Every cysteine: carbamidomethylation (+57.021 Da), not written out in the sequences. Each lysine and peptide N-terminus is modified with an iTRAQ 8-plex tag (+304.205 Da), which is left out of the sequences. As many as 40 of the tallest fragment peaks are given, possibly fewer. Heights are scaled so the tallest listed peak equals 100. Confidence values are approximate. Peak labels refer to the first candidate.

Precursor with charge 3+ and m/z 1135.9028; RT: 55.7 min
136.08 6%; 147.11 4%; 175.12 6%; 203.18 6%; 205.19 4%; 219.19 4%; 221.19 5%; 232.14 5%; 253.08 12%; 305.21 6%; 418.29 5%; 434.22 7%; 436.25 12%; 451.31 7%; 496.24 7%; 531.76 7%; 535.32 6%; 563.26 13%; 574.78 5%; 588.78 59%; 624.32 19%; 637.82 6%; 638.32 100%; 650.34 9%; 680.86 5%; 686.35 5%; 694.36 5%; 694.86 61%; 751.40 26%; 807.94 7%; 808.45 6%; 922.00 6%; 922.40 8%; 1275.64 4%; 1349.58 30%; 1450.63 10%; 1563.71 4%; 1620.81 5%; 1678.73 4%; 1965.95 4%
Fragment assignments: y1 +R at 175.12 | y4 +GMA at 434.22 | y5 +E at 563.26 | y12 at 1349.58 | y13 +T at 1450.63 | y14 +I at 1563.71 | y15 +D at 1678.73 | b6++ at 496.24 | b7++ +A at 531.76 | b8++ +N at 588.78 | b9 +V at 1275.64 | b9++ at 638.32 | b10++ +L at 694.86 | b11++ +I at 751.40 | b12++ +L at 807.94 | b14++ +LD at 922.00 | b3-H2O at 650.34 | b10-NH3++ at 686.35 | Imm-Y at 136.08
Proposed sequence: YEAHADANVLILLDITPSQDMLDEGMAR
Match probability: 99%
Mods: only the fixed ones; Monoisotopic mass: 3404.6899 Da; Precursor error: -1.0 ppm; Matched intensity: 73%; Bonds covered: 14 of 27; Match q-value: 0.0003; Order not fixed by the main ion series: Y1-D6, P17-D23, G25-A27

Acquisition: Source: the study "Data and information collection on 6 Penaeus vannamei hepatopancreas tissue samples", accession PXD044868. In terms of species, the sample is from Penaeus vannamei. Sample conditions: material: hepatopancreas; treatment: white spot syndrome virus infection; time: 12 h post infection. The protease used was trypsin. Acquired on Q Exactive HF.